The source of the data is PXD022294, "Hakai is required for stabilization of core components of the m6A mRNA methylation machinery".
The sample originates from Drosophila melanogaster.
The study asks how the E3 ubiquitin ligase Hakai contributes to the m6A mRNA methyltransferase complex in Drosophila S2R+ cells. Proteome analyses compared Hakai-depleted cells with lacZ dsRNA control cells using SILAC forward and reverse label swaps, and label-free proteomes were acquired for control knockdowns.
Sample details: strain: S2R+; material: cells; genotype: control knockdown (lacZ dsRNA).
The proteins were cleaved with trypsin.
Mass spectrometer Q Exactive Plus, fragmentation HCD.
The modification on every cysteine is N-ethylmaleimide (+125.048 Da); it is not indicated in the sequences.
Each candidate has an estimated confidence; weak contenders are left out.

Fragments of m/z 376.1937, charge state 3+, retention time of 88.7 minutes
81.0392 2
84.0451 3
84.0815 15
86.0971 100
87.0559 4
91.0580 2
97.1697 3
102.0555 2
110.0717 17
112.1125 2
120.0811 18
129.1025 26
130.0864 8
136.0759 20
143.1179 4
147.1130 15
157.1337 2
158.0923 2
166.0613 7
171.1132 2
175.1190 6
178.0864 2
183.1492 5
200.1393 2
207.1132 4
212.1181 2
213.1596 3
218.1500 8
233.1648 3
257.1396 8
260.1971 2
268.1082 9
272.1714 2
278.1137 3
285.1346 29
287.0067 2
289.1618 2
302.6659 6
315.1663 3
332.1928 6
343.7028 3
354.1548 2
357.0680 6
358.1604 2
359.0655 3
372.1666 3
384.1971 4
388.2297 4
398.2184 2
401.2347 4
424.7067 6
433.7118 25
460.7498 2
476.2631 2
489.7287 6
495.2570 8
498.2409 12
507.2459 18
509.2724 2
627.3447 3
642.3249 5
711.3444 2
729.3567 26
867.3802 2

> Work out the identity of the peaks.
y1+ +K 147.1130 | y2+ +A 218.1500 | y3+ +N 332.1928 | y4+ +Y 495.2570 | y5+ +F 642.3249 | y6+ +S 729.3567 | y7++ +H 433.7118 | y8++ +F 507.2459 | b3+ +LFH 398.2184 | y1-H2O+ 129.1025 | y1-NH3+ 130.0864 | y2-H2O+ 200.1393 | y3-NH3+ 315.1663 | y6-H2O+ 711.3444 | y7-H2O++ 424.7067 | y8-H2O++ 498.2409 | a2+ 233.1648 | internal-FH-CO 257.1396 | internal-YN 278.1137 | internal-FH 285.1346 | internal-FHS-H2O 354.1548 | internal-FHS 372.1666 | imm. K-NH3 84.0815 | imm. L/I 86.0971 | imm. N 87.0559 | imm. H 110.0717 | imm. F 120.0811 | imm. Y 136.0759

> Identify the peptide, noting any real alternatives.
LFHSFYNAK
P(correct): 99%
Other possibilities: none